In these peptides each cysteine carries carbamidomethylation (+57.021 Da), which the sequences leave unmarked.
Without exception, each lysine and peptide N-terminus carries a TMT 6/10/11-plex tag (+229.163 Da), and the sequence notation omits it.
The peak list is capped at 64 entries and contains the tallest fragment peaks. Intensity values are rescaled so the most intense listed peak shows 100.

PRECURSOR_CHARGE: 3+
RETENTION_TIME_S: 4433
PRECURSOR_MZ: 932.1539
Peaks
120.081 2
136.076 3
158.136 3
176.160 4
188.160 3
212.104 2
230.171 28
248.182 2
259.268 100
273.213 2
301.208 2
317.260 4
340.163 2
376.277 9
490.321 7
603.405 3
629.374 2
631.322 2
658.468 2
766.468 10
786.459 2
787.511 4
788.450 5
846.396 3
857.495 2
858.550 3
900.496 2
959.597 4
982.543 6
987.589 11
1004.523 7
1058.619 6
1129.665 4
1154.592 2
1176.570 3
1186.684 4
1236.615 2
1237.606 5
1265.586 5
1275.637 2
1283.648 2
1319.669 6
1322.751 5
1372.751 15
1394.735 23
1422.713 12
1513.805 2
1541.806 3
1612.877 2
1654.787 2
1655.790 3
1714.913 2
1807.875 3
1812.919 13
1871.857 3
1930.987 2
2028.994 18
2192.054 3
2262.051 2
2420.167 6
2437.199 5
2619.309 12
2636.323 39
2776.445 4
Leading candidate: AKEAEAAGADFVGDTDYINK, carrying a sodium ion in place of a proton (+21.982 Da) at an undetermined site
Confidence in the match: 0.90
Also possible: -
From protein: Large ribosomal subunit protein uL1 (rplA, Q06797)
Ion assignments:
  120.081 immonium F
  136.076 immonium Y
  230.171 tag ion
  273.213 a1
  301.208 b1
  376.277 y1
  490.321 y2
  603.405 y3
  658.468 b2
  766.468 y4
  787.511 b3
  858.550 b4
  959.597 a5
  982.543 y6
  987.589 b5
  1058.619 b6
  1129.665 b7
  1154.592 y8
  1186.684 b8
  1394.735 b10
  1513.805 a11
  1541.806 b11
  1807.875 y15
  1812.919 b14
  2028.994 b16
  2192.054 b17

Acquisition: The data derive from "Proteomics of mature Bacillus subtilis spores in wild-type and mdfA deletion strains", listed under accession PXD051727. Sample: Bacillus subtilis PY79. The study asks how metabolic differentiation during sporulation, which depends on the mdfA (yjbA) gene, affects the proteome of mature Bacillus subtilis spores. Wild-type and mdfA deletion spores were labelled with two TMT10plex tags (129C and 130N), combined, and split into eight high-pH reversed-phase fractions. The sample: strain: PY79; material: mature spores; extract: high pH reversed-phase peptide fraction; fraction: 3. Protein digestion was performed with trypsin. Mass spectrometer: Orbitrap Fusion.